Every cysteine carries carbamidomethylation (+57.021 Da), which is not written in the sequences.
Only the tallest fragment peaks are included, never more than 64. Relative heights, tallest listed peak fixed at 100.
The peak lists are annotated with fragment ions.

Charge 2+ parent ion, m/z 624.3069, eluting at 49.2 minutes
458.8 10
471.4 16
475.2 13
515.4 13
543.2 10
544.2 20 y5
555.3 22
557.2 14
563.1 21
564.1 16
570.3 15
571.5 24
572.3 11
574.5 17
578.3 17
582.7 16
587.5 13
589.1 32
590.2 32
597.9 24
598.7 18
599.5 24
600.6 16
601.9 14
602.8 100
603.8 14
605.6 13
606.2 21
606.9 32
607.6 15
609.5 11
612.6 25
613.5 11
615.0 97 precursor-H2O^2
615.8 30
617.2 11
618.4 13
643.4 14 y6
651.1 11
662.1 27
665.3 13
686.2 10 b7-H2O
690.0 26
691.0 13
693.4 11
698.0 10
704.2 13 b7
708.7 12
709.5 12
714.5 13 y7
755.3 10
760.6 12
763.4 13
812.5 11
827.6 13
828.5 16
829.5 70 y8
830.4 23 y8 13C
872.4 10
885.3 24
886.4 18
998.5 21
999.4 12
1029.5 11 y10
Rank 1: SMAEDAVNAAIR
Confidence: 90%
Not ruled out: -
Chemical formula: C50H86N16O19S; Backbone bonds with an ion: 5 of 11; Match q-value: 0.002

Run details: The peptides result from digestion with trypsin. Frag. method: CID. Fragment masses are of low resolution, good to about 0.5 m/z.